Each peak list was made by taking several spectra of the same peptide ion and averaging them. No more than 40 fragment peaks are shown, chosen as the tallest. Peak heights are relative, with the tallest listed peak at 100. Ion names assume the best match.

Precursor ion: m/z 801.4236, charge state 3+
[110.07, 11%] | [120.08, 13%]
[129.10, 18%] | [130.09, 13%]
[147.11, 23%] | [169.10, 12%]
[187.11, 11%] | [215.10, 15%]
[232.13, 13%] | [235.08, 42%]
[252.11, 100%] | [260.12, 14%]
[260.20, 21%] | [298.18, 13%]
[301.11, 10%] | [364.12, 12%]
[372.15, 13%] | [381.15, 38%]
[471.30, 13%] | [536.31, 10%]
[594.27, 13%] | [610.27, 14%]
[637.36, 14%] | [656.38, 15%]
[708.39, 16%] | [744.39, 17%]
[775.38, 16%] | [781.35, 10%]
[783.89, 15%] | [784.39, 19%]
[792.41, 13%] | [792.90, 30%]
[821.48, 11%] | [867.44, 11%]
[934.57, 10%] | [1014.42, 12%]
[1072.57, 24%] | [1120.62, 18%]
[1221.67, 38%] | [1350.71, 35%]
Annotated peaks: y4 at 471.30, y6 +GQ at 656.38, y16^2+ at 867.44, y20^2+ at 1072.57
Candidate peptides:
* TT[Propionyl]PSIIAYTQDGETLVGQPAKR | possible

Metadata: Species: Escherichia coli. Spectra were acquired by HCD fragmentation.